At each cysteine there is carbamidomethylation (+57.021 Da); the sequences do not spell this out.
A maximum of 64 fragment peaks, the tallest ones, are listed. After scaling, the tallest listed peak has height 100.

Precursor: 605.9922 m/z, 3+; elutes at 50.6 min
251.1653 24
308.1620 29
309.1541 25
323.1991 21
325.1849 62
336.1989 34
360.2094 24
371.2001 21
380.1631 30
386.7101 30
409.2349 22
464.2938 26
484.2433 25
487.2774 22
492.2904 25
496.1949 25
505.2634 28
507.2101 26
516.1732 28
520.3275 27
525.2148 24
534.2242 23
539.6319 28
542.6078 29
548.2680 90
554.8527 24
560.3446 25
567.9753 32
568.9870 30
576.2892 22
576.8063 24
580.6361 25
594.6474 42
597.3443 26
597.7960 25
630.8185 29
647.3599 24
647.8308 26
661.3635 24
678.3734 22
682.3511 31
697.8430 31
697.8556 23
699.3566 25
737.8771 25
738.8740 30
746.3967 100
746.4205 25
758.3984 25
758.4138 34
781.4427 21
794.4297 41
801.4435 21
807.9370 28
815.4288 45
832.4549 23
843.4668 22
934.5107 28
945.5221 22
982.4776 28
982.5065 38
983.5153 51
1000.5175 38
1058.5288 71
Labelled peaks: 548.2680 = y4; 661.3635 = y5 +I; 758.4138 = y6 +P; 815.4288 = y7 +G; 1000.5175 = y10 +GGA; 597.7960 = y12++ +HG; 746.3967 = y15++ +VVV; 325.1849 = b3 +NPI; 678.3734 = b15++; 371.2001 = y6-NH3++; 982.5065 = y10-H2O; 737.8771 = y15-NH3++; 794.4297 = y16-NH3++; 308.1620 = b3-NH3; 336.1989 = internal VVH
Best candidate: NPIVVVHGGGAGPISK[+43.0058]DR (prob. 40%)
Measured neutral mass: 1814.955 Da

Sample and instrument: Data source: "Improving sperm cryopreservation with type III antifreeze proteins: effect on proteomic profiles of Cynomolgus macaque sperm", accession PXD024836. Sample conditions: organism: Macaca fascicularis; material: sperm. Proteins were cut into peptides with trypsin. Measured on timsTOF Pro.